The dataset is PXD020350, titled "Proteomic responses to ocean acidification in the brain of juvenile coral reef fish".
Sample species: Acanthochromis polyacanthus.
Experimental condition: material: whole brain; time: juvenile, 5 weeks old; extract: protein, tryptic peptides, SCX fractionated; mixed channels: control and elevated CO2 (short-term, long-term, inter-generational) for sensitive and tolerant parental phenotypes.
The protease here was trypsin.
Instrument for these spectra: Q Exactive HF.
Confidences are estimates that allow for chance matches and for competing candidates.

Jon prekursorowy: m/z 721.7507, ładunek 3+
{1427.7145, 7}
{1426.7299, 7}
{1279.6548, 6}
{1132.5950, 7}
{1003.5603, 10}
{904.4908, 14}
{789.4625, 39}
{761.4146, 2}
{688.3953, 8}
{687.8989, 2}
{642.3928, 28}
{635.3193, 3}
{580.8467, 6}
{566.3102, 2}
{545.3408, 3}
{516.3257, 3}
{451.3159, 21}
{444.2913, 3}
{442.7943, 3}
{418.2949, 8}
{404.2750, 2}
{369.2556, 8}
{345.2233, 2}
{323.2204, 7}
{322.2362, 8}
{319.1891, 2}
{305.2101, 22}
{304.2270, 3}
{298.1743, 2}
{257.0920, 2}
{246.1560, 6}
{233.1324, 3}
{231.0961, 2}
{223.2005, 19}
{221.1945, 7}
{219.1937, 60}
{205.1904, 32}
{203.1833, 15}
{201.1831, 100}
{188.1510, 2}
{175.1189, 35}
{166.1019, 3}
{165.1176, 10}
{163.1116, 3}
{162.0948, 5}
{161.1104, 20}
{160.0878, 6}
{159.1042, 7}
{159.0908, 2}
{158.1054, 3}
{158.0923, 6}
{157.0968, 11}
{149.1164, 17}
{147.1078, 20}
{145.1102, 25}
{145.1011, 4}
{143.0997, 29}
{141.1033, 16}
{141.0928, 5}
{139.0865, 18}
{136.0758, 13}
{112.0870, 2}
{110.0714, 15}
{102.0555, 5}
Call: [+304.2054]-K[+304.2054]FFEVDFPTVVAR
How sure: 0.99
Mods: an iTRAQ 8-plex tag on the N-terminus and an iTRAQ 8-plex tag on K1
Elemental formula: C89[13C]14H159N23[15N]2O25
Precursor mass error: -2.2 ppm
Matched intensity: 29%
Bonds covered: 12 of 12
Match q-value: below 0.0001
Protein match: Leucine carboxyl methyltransferase 1 (A0A3Q1EY06)
Protein positions: 108-120
Organism: Acanthochromis polyacanthus
Peaks accounted for:
789.46,y7
175.12,y1
642.39,y6
305.21,whole tag
904.49,y8
1003.56,y9
369.26,b1^2
1426.73,y12
1132.60,y10
246.16,y2
1279.65,y11
580.85,b4^2
158.09,y1-NH3
102.06,immonium E
545.34,y5
442.79,b2^2
516.33,b3^2
444.29,y4
112.09,immonium R-NH3
687.90,b6^2
345.22,y3
298.17,internal-PTV